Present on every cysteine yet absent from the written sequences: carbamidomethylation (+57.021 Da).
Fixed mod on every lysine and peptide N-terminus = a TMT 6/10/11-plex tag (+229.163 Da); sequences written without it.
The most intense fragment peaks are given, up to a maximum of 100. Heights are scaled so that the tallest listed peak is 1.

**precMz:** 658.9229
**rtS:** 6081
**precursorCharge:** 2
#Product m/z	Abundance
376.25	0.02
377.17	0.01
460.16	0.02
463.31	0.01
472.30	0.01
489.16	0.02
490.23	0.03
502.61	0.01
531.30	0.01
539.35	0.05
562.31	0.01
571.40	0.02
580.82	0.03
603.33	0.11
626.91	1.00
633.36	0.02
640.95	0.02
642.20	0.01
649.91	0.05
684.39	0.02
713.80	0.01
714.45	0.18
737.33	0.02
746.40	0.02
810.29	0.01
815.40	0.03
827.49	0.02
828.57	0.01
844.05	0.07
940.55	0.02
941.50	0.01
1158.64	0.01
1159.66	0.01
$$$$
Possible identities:
1) M[+15.9949]LIPQLK (confident)
Modified residues: oxidation on M1 | Formula: C55[13C]8H111N11[15N]2O14S | Intensity explained: 22% | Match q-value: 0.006 | Protein's organism: Homo sapiens | Precursor neutral mass: 1315.831 Da | Residues whose order the peaks leave open: P4-L6
What each peak is:
376.25,y1
490.23,b2
603.33,b3
649.91,parent-H2O++
714.45,y4
940.55,y6

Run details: The material is from Homo sapiens. The sample: run type: fraction series; strain: Jurkat; material: cells; health: T-cell acute lymphoblastic leukemia cell line; time: 4 hours; tmt channels: vehicle (DMSO) x3, ALV1 1 µM, ALV2 1 µM; fraction: 6. Protein cleavage by trypsin. Fragment spectra were generated by CID and measured on Orbitrap Fusion Lumos. Fragments were measured at unit resolution, so match them within 0.5 m/z.